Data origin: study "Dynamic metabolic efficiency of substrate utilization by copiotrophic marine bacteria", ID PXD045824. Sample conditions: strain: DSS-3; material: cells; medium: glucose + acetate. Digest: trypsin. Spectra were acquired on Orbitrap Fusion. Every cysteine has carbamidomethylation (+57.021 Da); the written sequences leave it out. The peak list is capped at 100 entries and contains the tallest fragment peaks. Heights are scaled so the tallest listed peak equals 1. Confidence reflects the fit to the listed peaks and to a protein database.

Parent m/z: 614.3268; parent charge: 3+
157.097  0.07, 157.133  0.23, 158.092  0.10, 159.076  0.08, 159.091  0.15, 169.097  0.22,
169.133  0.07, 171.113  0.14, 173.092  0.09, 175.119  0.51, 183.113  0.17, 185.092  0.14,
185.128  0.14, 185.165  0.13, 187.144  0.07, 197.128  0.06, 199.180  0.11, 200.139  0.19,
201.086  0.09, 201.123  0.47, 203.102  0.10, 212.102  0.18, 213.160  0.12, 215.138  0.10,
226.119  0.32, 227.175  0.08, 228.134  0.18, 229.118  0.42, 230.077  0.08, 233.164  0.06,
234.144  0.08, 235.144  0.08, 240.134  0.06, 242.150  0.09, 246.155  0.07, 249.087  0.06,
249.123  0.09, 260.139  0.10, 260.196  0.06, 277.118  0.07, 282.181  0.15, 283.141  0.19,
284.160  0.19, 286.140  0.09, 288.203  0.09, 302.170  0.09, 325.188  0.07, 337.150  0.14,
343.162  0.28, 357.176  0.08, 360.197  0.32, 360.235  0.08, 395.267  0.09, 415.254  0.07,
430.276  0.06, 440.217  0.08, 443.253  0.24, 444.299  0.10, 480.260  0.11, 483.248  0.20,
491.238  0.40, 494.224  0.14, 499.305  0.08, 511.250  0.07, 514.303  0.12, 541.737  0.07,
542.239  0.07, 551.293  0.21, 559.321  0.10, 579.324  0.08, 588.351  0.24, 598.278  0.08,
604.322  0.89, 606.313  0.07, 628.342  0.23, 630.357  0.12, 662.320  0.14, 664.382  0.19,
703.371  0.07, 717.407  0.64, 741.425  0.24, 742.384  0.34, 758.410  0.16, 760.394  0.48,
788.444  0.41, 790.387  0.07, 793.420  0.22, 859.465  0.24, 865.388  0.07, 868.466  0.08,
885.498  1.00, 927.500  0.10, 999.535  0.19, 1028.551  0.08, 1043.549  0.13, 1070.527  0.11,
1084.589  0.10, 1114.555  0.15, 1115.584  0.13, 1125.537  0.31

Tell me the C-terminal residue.
R, that is, arginine.

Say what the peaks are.
y1 +R (175.119); y2 +L (288.203); y4 +AA (430.276); y6 +SA (588.351); y7 +D (703.371); y8 +G (760.394); y9 +V (859.465); b2 +TT (203.102); b3 +V (302.170); b4 +L (415.254); y1-NH3 (158.092); y8-H2O (742.384); b2-H2O (185.092); b3-H2O (284.160)

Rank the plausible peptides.
TTVLVDQPQVGDSAAALR
Confidence in the match: 90%
Other contenders: n/a
Probable second peptide in the scan: LDNPAILMGQR, charge 2, m/z 614.33; its peaks: b2 (229.118); b3 (343.162); y3 (360.197); y4 (491.238); b5 (511.250); y5 (604.322); y6 (717.407); y7 (788.444); y8 (885.498); y9 (999.535)